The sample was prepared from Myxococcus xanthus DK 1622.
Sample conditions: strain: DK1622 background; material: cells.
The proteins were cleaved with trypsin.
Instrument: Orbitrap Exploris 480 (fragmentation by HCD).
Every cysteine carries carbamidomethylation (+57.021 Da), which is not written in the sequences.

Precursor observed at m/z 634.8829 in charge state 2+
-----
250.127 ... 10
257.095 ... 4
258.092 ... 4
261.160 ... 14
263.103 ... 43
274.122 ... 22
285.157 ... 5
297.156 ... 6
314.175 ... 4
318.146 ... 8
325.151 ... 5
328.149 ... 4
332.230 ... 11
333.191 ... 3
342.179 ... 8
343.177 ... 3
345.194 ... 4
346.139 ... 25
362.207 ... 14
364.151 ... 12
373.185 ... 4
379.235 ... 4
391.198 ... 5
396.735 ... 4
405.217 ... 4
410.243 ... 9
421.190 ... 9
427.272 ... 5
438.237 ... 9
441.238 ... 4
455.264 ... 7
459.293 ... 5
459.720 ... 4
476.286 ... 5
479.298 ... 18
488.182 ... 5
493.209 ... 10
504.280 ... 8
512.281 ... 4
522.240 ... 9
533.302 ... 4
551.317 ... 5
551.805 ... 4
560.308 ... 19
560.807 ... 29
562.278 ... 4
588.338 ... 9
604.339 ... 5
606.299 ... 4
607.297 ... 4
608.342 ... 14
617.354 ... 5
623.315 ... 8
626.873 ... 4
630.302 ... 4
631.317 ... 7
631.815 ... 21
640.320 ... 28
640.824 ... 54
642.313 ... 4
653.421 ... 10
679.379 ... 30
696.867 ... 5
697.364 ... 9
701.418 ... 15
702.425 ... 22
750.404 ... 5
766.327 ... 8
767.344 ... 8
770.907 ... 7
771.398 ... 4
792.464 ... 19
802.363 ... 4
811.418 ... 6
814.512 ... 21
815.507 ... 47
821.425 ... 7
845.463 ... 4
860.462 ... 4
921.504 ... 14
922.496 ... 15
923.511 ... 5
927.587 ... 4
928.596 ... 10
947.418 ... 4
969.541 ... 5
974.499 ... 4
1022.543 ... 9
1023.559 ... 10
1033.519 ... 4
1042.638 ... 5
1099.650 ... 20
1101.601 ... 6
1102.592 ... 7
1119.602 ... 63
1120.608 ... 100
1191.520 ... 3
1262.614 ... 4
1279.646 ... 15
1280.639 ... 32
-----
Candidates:
1. GLGNILLEQALK | highly likely, 90%
Mods: none
Elemental formula: C57H101N15O17
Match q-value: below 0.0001
From protein: Acetyltransferase, GNAT family (MXAN_6704, Q1CXQ2)
Position in protein: 115-126
Organism: Myxococcus xanthus
Precursor neutral mass: 1267.751 Da
Matched peaks: 459.29 -> y4, 588.34 -> y5, 701.42 -> y6, 814.51 -> y7, 927.59 -> y8, 342.18 -> b4, 455.26 -> b5, 325.15 -> b4-NH3, 438.24 -> b5-NH3, 551.32 -> b6-NH3, 792.46 -> b8-H2O, 921.50 -> b9-NH3, 427.27 -> a5
Probable second peptide in the scan: DFTFICPTEIAEFGKK [z=3] - 263.10 -> b2, 332.23 -> y3, 364.15 -> b3, 479.30 -> y4, 608.34 -> y5, 679.38 -> y6, 1279.65 -> y11